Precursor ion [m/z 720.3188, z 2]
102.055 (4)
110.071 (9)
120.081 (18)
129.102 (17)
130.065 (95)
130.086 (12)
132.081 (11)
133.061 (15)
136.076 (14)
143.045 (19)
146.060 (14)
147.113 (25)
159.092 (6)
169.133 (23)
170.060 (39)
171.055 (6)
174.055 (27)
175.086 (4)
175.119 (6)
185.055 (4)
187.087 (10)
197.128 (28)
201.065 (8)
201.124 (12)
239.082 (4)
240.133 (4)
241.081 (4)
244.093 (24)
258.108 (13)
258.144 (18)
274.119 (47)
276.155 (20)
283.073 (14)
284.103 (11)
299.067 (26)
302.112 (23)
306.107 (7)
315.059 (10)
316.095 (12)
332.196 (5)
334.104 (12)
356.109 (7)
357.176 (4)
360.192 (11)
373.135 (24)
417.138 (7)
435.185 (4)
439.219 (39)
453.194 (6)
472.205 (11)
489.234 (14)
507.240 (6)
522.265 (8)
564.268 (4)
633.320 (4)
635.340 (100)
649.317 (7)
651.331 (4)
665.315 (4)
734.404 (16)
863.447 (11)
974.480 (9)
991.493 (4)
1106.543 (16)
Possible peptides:
1) DW[+31.9898]DQEVPVYEK	0.90
Mods: dioxidation on W2
Calculated monoisotopic mass: 1438.6252 Da
Error: -1.5 ppm
Intensity explained: 40%
Cleavages seen: 7 of 10
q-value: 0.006
Protein match: Transketolase (tkt, P45694)
Residues: 340-350
Taxon: Bacillus subtilis
Neutral mass: 1438.623 Da
Peak annotations:
immonium E	102.055
y1-18	129.102
y1-17	130.086
immonium Y	136.076
y1	147.113
immonium W	159.092
y2-18	258.144
y2	276.155
a2	306.107
b2-18	316.095
b2	334.104
int(QEV)	357.176
int(PVY)	360.192
int(DQE)	373.135
y3	439.219
int(DQEV)	472.205
int(PVYE)	489.234
y5	635.340
y6	734.404
y7	863.447
y8-17	974.480
y9	1106.543

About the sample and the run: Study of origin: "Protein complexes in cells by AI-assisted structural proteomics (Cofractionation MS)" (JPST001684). The biological material was derived from Bacillus subtilis subsp. subtilis str. 168. Conditions of this sample: strain: 168. Cleaved with trypsin. Tandem mass spectra were obtained on Q Exactive.